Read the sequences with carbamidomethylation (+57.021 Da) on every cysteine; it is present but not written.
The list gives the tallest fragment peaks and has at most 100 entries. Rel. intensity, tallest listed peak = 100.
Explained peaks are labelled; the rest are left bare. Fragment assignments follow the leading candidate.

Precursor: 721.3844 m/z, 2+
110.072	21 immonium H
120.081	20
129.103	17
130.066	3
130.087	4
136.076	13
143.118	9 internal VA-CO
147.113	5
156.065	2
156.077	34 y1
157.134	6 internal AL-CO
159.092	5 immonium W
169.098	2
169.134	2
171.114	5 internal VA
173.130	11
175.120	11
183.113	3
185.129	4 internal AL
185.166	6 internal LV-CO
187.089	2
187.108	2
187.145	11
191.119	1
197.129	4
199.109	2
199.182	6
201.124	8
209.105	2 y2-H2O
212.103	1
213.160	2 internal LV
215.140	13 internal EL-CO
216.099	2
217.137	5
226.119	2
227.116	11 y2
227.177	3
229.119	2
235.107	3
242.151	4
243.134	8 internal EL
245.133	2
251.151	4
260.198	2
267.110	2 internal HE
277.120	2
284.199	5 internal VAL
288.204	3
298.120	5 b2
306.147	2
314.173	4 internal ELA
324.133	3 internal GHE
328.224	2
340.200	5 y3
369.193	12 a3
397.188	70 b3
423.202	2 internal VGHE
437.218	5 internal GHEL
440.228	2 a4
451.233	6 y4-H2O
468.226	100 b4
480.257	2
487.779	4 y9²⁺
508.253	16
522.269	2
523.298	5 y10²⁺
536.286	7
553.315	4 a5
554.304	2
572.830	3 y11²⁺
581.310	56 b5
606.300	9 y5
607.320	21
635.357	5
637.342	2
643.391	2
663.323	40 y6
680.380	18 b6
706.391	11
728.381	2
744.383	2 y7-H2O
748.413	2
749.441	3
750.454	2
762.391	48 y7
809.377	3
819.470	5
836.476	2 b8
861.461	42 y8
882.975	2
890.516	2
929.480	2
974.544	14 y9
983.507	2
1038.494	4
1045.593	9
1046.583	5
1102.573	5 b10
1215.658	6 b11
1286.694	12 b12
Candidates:
1. [-17.0265]-QWVALVVGHELAH [almost certain]
Calculated mass: 1440.7514 Da
Share of listed intensity explained: 69%
Measured neutral mass: 1440.754 Da
Order taken from the database: Q1-W2, H9-E10

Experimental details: Sample origin: Homo sapiens. Peptide fragmentation: HCD.